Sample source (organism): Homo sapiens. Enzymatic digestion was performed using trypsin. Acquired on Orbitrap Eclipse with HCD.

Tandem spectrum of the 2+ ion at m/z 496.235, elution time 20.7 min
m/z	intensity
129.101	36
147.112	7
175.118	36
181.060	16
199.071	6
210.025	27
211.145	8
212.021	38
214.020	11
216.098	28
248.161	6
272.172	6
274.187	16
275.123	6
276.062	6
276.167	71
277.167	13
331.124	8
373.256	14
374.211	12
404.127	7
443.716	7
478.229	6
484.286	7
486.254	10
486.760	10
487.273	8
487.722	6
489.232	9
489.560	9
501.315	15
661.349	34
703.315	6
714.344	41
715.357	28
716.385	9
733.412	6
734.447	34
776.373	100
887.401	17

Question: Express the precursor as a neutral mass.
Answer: From (m/z − 1.00728) × 2 we get 990.455 Da.

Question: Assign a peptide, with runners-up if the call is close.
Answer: {"SQDC(cam)QVVR": 0.99}

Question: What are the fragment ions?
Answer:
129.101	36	unassigned
147.112	7	unassigned
175.118	36	y1+
181.060	16	unassigned
199.071	6	b2-NH3+
210.025	27	unassigned
211.145	8	unassigned
212.021	38	unassigned
214.020	11	unassigned
216.098	28	b2+
248.161	6	unassigned
272.172	6	unassigned
274.187	16	y2+
275.123	6	unassigned
276.062	6	unassigned
276.167	71	unassigned
277.167	13	unassigned
331.124	8	b3+
373.256	14	y3+
374.211	12	unassigned
404.127	7	unassigned
443.716	7	y7-H2O++
478.229	6	unassigned
484.286	7	y4-NH3+
486.254	10	unassigned
486.760	10	unassigned
487.273	8	unassigned
487.722	6	precursor-NH3++
489.232	9	unassigned
489.560	9	unassigned
501.315	15	y4+
661.349	34	y5+
703.315	6	unassigned
714.344	41	unassigned
715.357	28	unassigned
716.385	9	unassigned
733.412	6	unassigned
734.447	34	unassigned
776.373	100	y6+
887.401	17	y7-NH3+

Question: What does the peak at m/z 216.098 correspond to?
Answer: That's b2+ at m/z 216.098, in other words the first 2 residues (SQ), charge 1+.

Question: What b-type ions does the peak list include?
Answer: b2 and b3.

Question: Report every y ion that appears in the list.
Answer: y1, y2, y3, y4, y5 and y6.

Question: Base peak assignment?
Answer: The peak at m/z 776.373 comes from y6+, that is, the last 6 residues (DCQVVR), charge 1+.